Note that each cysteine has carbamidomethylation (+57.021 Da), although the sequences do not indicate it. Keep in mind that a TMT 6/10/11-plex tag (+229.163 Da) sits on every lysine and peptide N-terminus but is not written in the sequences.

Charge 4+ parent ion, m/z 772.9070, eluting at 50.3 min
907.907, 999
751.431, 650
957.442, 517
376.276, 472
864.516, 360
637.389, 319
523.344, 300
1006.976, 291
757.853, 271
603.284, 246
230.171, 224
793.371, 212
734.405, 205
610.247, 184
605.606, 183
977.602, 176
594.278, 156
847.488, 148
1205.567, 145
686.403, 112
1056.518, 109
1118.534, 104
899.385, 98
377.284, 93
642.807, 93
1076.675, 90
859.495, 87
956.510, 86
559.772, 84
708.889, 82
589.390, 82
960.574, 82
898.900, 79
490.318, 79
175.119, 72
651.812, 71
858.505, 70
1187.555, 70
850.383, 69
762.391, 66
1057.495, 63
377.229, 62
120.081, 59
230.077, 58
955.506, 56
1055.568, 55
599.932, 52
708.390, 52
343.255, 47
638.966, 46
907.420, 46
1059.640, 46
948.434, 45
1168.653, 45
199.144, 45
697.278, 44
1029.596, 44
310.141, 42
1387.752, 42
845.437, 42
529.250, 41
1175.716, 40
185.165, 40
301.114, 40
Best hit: IYSHDGTDSPPDANDVVVILNNFK (confident, 99%)
Share of listed intensity explained: 79%
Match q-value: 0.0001
Precursor neutral mass: 3087.599 Da
Order not fixed by the main ion series: Y2-D5, G6-D8, P11-D12, N14-D15
Fragment matches: b15++ (907.907); y4+ (751.431); b16++ (957.442); y1+ (376.276); y5+ (864.516); y3+ (637.389); y2+ (523.344); b17++ (1006.976); b12++ (757.853); b9++ (603.284); tag ion (230.171); b13++ (793.371); y4-NH3+ (734.405); int PPDAND (610.247); y6+ (977.602); b9-H2O++ (594.278); y5-NH3+ (847.488); b9+ (1205.567); b18++ (1056.518); b8+ (1118.534); b10-H2O++ (642.807); y7+ (1076.675); b8++ (559.772); y6-NH3+ (960.574); b15-H2O++ (898.900); b10++ (651.812); b9-H2O+ (1187.555); Imm-F (120.081); int ND (230.077); b1+ (343.255); y7-NH3+ (1059.640); b16-H2O++ (948.434); int VV (199.144); int PPD (310.141); b5+ (845.437); int DAN (301.114)

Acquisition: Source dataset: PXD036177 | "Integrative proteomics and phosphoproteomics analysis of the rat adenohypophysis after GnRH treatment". The sample material stems from Rattus norvegicus. Recorded for this sample: material: adenohypophysis; multiplexed conditions: negative control and GnRH (gonadorelin) treated. Protease: trypsin. Instrument: Q Exactive HF (fragmentation by HCD).